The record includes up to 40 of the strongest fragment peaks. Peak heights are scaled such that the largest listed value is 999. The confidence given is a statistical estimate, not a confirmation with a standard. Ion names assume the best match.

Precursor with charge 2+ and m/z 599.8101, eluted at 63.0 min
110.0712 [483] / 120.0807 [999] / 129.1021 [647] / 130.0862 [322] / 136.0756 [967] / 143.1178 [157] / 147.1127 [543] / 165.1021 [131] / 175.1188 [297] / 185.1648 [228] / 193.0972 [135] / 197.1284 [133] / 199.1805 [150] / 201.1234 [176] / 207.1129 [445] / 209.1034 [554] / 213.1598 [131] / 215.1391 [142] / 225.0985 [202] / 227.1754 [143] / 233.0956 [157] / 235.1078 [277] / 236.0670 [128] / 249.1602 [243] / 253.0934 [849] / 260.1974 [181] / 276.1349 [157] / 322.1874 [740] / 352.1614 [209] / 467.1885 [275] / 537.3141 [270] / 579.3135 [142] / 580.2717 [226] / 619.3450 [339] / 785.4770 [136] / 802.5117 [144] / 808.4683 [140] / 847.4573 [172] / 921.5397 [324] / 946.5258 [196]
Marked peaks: 147.1127 (y1), 260.1974 (y2), 619.3450 (y5), 847.4573 (y7), 946.5258 (y8), 253.0934 (b2), 352.1614 (b3), 467.1885 (b4), 580.2717 (b5), 129.1021 (y1-H2O), 130.0862 (y1-NH3), 225.0985 (a2), 110.0712 (immonium H), 120.0807 (immonium F)
Likeliest peptide: DHVDIPN[+0.9840]FLK (confidence 90%)
Modifications: deamidation on N7 | Molecular formula: C55H83N13O17 | Calculated mass: 1197.6030 Da | Error: +2.2 ppm | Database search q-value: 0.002 | Protein match: Cell division protein FtsZ (ftsZ, A0A857DJR7) | Protein positions: 342-351 | Organism: Dehalobacter restrictus | Measured neutral mass: 1197.606 Da | Residues the ladder does not order: D1-H2, P6-F8

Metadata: Source species: Dehalobacter restrictus. Cleavage enzyme: trypsin. Spectra were acquired by HCD fragmentation; the instrument was Orbitrap Exploris 480.